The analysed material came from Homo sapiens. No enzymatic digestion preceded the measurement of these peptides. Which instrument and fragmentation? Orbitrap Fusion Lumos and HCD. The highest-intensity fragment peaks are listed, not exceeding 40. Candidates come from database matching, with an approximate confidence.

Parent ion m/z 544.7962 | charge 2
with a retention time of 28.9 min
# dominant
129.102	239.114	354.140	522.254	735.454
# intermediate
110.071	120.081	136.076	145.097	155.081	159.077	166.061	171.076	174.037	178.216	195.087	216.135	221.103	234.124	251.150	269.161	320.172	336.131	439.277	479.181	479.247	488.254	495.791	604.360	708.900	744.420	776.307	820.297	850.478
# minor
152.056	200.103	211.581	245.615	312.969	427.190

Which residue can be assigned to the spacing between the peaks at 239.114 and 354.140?
Delta = 115.026; match: aspartate (D) (residue mass 115.027).

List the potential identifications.
THDPKLQHL
Estimated probability: 95%

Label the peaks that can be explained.
- 110.071: Imm-H
- 221.103: b2-H2O
- 239.114: b2
- 251.150: y2-H2O
- 269.161: y2
- 336.131: b3-H2O
- 354.140: b3
- 479.247: b8^2
- 604.360: PKLQH internal
- 735.454: y6
- 850.478: y7

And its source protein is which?
Transforming acidic coiled-coil-containing protein 2 (TACC2, O95359), residues 1803 to 1811.

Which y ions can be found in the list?
y2, y6 and y7.

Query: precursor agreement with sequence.
theoretical_mz=544.7960; error=+0.4 ppm.

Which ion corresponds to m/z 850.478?
At m/z 850.478 the ion is y7, which denotes the last 7 residues (DPKLQHL), charge 1+.